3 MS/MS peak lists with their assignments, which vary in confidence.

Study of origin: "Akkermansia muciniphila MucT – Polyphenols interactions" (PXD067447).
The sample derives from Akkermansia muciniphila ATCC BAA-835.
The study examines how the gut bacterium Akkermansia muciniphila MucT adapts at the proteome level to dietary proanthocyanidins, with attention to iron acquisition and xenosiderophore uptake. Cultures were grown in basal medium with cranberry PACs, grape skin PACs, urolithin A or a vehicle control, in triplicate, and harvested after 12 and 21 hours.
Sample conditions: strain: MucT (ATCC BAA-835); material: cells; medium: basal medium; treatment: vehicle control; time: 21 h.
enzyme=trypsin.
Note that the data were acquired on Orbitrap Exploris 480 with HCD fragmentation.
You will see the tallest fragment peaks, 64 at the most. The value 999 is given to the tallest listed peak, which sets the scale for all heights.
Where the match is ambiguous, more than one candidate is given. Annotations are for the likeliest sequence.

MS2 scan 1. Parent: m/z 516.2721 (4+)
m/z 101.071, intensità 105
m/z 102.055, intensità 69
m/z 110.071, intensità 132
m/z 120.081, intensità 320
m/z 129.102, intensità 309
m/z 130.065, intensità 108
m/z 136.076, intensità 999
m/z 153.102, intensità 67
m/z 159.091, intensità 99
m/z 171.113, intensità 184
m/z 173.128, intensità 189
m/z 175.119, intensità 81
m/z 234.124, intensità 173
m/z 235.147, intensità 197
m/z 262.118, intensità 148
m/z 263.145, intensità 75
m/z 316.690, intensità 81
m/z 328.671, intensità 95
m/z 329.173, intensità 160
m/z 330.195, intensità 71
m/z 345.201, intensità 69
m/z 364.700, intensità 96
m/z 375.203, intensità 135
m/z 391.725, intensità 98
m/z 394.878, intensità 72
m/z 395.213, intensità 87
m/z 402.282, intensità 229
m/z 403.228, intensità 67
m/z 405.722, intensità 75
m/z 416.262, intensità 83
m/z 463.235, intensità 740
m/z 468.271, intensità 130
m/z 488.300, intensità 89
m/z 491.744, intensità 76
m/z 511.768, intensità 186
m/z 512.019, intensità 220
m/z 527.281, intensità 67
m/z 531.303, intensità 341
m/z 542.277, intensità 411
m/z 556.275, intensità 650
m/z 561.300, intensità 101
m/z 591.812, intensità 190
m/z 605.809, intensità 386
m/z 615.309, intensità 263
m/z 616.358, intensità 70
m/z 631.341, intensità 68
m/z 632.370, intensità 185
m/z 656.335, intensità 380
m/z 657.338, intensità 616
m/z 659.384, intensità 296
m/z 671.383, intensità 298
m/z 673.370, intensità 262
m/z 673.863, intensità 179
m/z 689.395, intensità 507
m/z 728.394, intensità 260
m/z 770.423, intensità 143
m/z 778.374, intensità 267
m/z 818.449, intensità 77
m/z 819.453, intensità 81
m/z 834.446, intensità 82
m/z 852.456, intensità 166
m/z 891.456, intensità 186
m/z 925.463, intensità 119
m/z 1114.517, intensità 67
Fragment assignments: 402.282 [y3]; 632.370 [y5]; 316.690 [y5 2+]; 689.395 [y6]; 345.201 [y6 2+]; 852.456 [y7]; 488.300 [b4]; 616.358 [b5]; 405.722 [b7 2+]; 925.463 [b8]; 463.235 [b8 2+]; 556.275 [b9 2+]; 605.809 [b10 2+]; 129.102 [y1-H2O]; 671.383 [y6-H2O]; 834.446 [y7-H2O]; 511.768 [precursor-H2O 4+]; 512.019 [precursor-NH3 4+]; 101.071 [immonium Q]; 102.055 [immonium E]; 110.071 [immonium H]; 120.081 [immonium F]; 136.076 [immonium Y]; 159.091 [immonium W]
Call: ARIFQGHDWVYGTEVRK - weak; else ARLFQGHDWVYGTEVRK - weak
The I/L forms fit the peaks equally well.

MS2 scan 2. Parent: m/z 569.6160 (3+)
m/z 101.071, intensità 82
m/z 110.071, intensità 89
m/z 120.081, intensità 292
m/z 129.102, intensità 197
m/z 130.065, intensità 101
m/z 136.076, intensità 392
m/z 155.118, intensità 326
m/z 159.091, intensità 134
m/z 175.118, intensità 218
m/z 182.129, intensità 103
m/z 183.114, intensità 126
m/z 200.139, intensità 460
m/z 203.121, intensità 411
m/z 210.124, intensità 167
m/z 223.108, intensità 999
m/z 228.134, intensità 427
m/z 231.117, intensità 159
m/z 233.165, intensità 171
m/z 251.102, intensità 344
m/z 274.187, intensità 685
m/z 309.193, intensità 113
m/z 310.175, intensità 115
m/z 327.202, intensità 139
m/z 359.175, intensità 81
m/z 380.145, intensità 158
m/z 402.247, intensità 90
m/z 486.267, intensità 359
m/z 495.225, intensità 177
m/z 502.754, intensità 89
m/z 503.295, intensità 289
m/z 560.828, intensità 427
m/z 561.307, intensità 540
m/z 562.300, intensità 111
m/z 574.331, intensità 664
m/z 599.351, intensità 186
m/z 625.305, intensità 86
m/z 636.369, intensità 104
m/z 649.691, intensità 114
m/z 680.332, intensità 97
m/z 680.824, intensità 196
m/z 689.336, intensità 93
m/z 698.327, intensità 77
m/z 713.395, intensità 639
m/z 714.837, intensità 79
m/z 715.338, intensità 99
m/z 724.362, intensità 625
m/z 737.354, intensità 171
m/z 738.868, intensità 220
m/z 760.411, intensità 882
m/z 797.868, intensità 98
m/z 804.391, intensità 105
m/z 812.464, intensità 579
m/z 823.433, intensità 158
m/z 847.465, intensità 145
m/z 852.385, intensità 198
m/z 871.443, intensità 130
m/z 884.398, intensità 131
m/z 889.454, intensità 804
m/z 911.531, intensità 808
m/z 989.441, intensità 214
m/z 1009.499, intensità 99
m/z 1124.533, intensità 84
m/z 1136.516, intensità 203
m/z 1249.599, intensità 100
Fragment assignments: 175.118 [y1]; 274.187 [y2]; 561.307 [y5]; 724.362 [y6]; 823.433 [y7]; 1009.499 [y8]; 1124.533 [y9]; 698.327 [b6]; 884.398 [b7]; 486.267 [y4-H2O]; 714.837 [y12-H2O 2+]; 715.338 [y12-NH3 2+]; 233.165 [a2]; 101.071 [immonium Q]; 110.071 [immonium H]; 120.081 [immonium F]; 136.076 [immonium Y]; 159.091 [immonium W]
Call: IFQGHDWVYGTEVR - weak; else LFQGHDWVYGTEVR - weak
The I/L forms fit the peaks equally well.
Probably co-isolated: SYEWATNLR (2+, m/z 570.28): 251.102 [b2]; 380.145 [b3]; 402.247 [y3]; 503.295 [y4]; 574.331 [y5]; 760.411 [y6]; 889.454 [y7]

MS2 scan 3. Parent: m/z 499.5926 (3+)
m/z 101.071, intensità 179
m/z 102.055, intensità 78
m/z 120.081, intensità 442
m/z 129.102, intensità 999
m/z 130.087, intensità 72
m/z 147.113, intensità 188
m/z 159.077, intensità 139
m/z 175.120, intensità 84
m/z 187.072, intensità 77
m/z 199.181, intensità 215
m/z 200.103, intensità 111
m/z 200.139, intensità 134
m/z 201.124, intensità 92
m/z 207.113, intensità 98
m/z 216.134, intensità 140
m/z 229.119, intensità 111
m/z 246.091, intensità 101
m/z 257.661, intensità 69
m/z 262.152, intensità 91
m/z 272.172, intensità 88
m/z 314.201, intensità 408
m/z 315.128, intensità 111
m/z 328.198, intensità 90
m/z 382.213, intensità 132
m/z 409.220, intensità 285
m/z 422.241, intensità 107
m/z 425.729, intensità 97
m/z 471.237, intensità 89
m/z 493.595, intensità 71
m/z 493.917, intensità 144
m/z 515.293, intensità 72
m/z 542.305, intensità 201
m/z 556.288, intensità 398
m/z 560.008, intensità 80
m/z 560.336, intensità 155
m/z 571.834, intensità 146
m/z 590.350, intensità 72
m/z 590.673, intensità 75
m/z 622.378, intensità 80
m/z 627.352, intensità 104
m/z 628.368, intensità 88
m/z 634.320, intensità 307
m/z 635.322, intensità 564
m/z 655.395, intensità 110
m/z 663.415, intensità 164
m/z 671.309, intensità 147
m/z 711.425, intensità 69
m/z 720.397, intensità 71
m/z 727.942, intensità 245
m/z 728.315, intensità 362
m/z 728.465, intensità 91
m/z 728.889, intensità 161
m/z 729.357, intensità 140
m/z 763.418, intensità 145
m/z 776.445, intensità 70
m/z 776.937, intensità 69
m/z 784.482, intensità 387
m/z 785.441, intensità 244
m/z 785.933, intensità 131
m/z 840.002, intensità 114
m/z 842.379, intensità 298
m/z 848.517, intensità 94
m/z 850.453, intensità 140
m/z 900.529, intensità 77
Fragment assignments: 175.120 [y1]; 262.152 [y2]; 409.220 [y3]; 556.288 [y4]; 671.309 [y5]; 842.379 [y7]; 542.305 [b4]; 655.395 [b5]; 328.198 [b5 2+]; 471.237 [b8 2+]; 493.595 [precursor-H2O 3+]; 493.917 [precursor-NH3 3+]; 101.071 [immonium Q]; 102.055 [immonium E]; 120.081 [immonium F]
Call: RKQELNGDFFSR - very strong